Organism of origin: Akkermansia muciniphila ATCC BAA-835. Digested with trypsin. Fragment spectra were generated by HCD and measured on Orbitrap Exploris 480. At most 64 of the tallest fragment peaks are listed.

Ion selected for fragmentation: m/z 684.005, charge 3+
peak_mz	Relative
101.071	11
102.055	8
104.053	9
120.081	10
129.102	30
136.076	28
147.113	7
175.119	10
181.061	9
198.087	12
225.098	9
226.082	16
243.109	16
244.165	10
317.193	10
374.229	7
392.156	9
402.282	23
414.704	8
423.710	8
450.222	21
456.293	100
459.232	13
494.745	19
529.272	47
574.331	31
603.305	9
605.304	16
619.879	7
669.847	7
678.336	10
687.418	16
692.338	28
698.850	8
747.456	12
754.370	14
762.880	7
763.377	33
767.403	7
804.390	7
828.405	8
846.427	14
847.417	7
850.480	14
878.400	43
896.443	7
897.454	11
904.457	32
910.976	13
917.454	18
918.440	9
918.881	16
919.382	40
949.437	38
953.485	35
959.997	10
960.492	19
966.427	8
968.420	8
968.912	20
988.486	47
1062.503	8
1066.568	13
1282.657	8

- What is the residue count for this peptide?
  Length: 18 residues.

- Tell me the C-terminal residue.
  That is lysine (K).

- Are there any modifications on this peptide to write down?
  No.

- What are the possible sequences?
  - QNPSVQNSEICYLGDVRK (firm, 99%)

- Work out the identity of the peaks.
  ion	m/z
a1	101.071
immonium E	102.055
y1-H2O	129.102
immonium Y	136.076
y1	147.113
b2-H2O	225.098
b2-NH3	226.082
b2	243.109
y3	402.282
y5	574.331
y16^3	603.305
prec-NH3^3	678.336
y6	687.418
y12^2	698.850
y13-NH3^2	754.370
y13^2	762.880
y15-NH3^2	847.417
y7	850.480
y16^2	904.457
y8	953.485
b9-H2O	966.427
y9	1066.568
y11	1282.657
Apparently also in the isolation window: LRDGYPGSAALADAYPDAAR, charge 3, m/z 684.01; its peaks: y1 175.119, y3 317.193, y5 529.272, b5 605.304, y6 692.338, y7 763.377, y8 878.400, b9 917.454, y9 949.437, b10 988.486